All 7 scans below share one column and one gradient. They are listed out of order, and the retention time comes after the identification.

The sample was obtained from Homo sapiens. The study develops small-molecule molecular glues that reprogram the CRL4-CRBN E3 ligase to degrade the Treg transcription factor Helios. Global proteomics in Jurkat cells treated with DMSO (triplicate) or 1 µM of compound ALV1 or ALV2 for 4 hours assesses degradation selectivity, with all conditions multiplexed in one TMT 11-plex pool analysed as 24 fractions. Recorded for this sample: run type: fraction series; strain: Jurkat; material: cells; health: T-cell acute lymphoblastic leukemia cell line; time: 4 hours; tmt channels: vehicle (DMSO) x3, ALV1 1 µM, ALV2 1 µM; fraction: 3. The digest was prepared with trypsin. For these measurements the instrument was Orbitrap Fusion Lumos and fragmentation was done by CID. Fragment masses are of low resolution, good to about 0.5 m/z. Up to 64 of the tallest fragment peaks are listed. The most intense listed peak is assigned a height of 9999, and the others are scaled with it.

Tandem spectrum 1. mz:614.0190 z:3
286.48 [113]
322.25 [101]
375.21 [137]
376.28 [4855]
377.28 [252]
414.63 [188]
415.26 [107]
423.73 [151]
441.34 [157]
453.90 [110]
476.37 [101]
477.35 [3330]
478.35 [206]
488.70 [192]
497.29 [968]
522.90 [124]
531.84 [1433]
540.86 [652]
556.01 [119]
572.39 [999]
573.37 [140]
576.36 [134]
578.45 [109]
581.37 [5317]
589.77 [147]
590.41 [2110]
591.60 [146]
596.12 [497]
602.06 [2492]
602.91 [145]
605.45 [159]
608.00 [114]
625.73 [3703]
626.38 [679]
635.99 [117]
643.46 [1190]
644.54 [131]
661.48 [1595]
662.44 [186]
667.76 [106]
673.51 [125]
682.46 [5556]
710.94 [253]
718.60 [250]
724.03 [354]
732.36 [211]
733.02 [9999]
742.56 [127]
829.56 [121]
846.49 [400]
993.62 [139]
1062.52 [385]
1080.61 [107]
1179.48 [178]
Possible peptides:
1. [TMT6plex]-VAC[Carbamidomethyl]GTQFSVALTK[TMT6plex]: high, 99%
Fragment matches: b12²⁺ 733.02, b11²⁺ 682.46, b9-H2O²⁺ 581.37, y1 376.28, b10²⁺ 625.73, y2 477.35, y3 590.41, y4 661.48, b8-H2O²⁺ 531.84, y4-H2O 643.46, y3-H2O 572.39, b7²⁺ 497.29, b8²⁺ 540.86, b6 846.49, b8-H2O 1062.52, b12-H2O²⁺ 724.03, y1+i 377.28, b5 718.60, y2+i 478.35, y4+i 662.44, y3+i 591.60, y3-H2O+i 573.37, y4-H2O+i 644.54
Eluted at 114.4 min

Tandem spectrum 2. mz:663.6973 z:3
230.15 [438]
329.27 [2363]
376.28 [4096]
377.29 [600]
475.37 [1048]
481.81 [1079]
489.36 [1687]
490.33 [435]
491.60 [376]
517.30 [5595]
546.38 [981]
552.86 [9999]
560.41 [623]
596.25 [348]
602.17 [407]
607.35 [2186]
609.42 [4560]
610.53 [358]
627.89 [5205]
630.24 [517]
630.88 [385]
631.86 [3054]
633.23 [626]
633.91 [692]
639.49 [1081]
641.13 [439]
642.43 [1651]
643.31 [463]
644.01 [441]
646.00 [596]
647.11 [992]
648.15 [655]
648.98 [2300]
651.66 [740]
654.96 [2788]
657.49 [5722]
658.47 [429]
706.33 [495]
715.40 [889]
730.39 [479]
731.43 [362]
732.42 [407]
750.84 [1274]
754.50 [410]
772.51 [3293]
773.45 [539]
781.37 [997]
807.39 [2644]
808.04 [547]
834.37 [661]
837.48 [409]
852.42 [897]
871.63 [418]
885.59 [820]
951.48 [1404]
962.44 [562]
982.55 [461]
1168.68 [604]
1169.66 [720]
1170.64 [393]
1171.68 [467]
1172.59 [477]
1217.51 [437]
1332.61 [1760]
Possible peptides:
1. [TMT6plex]-EM[Oxidation]EAQQAALDPALK[TMT6plex]: high, 99%
Fragment matches: b8²⁺ 552.86, y4 657.49, b7²⁺ 517.30, b9²⁺ 609.42, y1 376.28, y5 772.51, y4²⁺ 329.27, a3 607.35, b10 1332.61, y2 489.36, y10²⁺ 642.43, b12²⁺ 750.84, y4-H2O 639.49, b6²⁺ 481.81, b11²⁺ 715.40, y6 885.59, b5 834.37, y3 560.41, y1+i 377.29, b6 962.44, y5+i 773.45, b4 706.33, b9 1217.51, y2+i 490.33, y4+i 658.47, y5-H2O 754.50
Eluted at 68.2 min

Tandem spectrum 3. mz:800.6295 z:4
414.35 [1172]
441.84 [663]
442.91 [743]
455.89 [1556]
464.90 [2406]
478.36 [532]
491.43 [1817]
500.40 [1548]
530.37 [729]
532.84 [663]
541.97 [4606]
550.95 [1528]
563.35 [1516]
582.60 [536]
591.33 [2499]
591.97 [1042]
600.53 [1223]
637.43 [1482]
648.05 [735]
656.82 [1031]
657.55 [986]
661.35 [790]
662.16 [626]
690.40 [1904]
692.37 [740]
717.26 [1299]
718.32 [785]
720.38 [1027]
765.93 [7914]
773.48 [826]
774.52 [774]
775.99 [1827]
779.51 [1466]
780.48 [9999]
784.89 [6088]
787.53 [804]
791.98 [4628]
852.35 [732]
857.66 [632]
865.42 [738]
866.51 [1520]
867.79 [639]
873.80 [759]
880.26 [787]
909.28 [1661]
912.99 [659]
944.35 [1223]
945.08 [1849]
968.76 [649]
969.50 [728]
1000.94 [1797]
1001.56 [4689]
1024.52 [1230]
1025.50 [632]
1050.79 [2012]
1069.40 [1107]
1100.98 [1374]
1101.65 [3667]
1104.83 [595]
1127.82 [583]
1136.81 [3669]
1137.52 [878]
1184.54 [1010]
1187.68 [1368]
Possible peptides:
1. [TMT6plex]-NSVC[Carbamidomethyl]HTATVIANSFM[Oxidation]HC[Carbamidomethyl]GTTSDQFLR: high, 99%
Fragment matches: y21³⁺ 791.98, y20²⁺ 1136.81, b6²⁺ 464.90, y18²⁺ 1050.79, b4 690.40, y17²⁺ 1000.94, y15²⁺ 909.28, b7²⁺ 500.40, b8²⁺ 550.95, y7 866.51, y4 563.35, y19²⁺ 1100.98, y9 1024.52, b9²⁺ or y15-H2O³⁺ 600.53, y16²⁺ 944.35, b5²⁺ or b2-NH3 414.35, b10²⁺ 656.82, y10 1184.54, b11²⁺ 692.37, b3 530.37, b14-H2O²⁺ 857.66, y9+i 1025.50
Eluted at 114.6 min

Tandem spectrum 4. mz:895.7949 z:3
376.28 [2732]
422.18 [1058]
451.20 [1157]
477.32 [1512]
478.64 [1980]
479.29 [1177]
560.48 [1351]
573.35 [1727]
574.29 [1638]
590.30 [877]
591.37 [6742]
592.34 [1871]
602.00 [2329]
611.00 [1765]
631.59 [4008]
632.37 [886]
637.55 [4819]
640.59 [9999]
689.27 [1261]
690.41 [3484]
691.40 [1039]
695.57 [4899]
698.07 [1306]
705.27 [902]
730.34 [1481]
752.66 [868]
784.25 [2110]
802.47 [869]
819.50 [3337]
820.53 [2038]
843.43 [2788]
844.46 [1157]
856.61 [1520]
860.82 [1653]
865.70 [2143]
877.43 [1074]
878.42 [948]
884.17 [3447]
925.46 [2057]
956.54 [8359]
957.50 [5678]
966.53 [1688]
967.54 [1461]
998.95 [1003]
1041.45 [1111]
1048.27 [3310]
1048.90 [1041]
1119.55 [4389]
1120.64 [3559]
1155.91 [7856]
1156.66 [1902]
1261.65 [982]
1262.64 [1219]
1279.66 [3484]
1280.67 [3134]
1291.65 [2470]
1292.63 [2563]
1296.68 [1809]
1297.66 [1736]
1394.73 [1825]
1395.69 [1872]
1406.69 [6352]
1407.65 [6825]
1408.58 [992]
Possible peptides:
1. [TMT6plex]-ADAENLIYTADPESFEVNTK[TMT6plex]: high, 99%
Fragment matches: y9²⁺ 640.59, b7 956.54, b19²⁺ 1155.91, b11+i 1407.65, y3 591.37, b11 1406.69, b7+i 957.50, b10-H2O²⁺ 637.55, b8 1119.55, b8+i 1120.64, y4 690.41, y9 1279.66, y5 819.50, b17²⁺ 1048.27, y9+i 1280.67, b6 843.43, y1 376.28, b10 1291.65, y13²⁺ 865.70, y5+i 820.53, y10+i 1395.69, y3+i 592.34, y10 1394.73, y3-H2O 573.35, y6 966.53, y13-H2O²⁺ 856.61, y2 477.32, b5 730.34, y10²⁺ 698.07, y9-NH3 1262.64, b6+i 844.46, y4+i 691.40, b16²⁺ 998.95, y9-H2O 1261.65, y5-NH3 802.47, b12²⁺ 752.66
Eluted at 157.9 min

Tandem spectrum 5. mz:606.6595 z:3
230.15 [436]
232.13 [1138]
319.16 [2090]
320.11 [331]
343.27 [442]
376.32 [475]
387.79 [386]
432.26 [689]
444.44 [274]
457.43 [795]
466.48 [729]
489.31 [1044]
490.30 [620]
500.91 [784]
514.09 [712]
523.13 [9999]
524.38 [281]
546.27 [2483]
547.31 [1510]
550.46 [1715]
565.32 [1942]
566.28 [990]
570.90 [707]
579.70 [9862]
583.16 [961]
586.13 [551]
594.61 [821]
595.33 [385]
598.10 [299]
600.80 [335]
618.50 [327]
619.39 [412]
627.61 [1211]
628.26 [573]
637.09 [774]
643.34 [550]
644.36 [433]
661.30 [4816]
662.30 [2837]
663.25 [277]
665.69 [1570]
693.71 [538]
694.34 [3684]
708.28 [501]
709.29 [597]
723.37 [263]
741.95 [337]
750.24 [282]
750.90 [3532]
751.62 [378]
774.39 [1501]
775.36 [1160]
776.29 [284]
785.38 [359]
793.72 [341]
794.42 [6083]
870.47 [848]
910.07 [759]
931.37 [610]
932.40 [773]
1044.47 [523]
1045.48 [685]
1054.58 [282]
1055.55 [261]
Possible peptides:
1. [TMT6plex]-FSTPPGDLLDGGLSGR: high, 99%
Fragment matches: b8²⁺ 523.13, b9²⁺ 579.70, y7 661.30, b12²⁺ 694.34, y6 546.27, y3 319.16, b3 565.32, b11²⁺ 665.69, y8 774.39, y13²⁺ 627.61, y2 232.13, y5 489.31, y9-NH3 870.47, y4 432.26, b7 931.37, y7-H2O 643.34, b8 1044.47, y8²⁺ 387.79, y9²⁺ 444.44
Eluted at 133.9 min

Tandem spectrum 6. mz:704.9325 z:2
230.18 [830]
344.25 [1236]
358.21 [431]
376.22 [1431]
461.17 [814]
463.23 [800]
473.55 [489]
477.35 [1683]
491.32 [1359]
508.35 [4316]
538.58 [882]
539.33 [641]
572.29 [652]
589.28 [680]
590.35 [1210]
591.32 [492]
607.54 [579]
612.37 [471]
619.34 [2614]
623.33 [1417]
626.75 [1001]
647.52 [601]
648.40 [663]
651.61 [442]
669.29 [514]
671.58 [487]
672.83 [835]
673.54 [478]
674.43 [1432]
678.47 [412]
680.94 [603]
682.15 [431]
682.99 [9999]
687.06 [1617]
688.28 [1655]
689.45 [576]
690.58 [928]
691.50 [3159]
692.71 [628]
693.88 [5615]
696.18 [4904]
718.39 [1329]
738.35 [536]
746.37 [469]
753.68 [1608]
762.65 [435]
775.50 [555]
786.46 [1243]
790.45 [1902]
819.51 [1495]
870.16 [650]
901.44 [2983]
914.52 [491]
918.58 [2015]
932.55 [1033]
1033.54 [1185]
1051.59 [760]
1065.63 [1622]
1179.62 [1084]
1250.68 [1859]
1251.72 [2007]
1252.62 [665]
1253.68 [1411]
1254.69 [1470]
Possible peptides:
1. [TMT6plex]-NFQVTLTK[TMT6plex]: high, 99%
Fragment matches: precursor-H2O²⁺ 696.18, y4 691.50, b3 619.34, y6 918.58, y5 790.45, y2 477.35, y7 1065.63, b5 819.51, y4-NH3 674.43, y1 376.22, b2 491.32, b4 718.39, b1 344.25, y3 590.35, b7 1033.54, b6 932.55, a2 463.23, b6-H2O 914.52, y4-H2O 673.54, y1-H2O 358.21
Eluted at 94.7 min

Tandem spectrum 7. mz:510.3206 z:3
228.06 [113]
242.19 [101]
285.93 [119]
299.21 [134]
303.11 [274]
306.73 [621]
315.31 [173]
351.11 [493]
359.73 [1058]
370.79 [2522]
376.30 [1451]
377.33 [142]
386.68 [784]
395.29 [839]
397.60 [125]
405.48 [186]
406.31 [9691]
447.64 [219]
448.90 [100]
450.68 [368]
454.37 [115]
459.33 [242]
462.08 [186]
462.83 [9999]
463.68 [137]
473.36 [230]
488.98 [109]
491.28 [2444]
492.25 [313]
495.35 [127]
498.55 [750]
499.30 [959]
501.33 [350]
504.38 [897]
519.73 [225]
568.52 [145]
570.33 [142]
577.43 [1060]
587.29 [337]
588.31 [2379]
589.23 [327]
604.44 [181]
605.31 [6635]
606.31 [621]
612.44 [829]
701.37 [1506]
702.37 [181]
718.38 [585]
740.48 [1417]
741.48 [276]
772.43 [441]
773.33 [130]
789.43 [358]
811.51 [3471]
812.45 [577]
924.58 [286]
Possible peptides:
1. [TMT6plex]-GVLLQALNDK[TMT6plex]: high, 99%
Fragment matches: b7²⁺ 462.83, b6²⁺ 406.31, y3 605.31, b6 811.51, b5²⁺ 370.79, y2 491.28, y3-NH3 588.31, y4-NH3 701.37, y1 376.30, b5 740.48, b9²⁺ 577.43, y4²⁺ 359.73, b3 499.30, precursor-H2O³⁺ 504.38, y5²⁺ 395.29, b4 612.44, y3+i 606.31, y4 718.38, b6+i 812.45, y5-NH3 772.43, y5 789.43, y3-H2O 587.29, y3-NH3+i 589.23, y2+i 492.25, b7 924.58, b5+i 741.48, y6²⁺ 459.33, y2-H2O 473.36, b8²⁺ 519.73, y4-NH3+i 702.37, y1+i 377.33, y5-NH3+i 773.33
Eluted at 130.8 min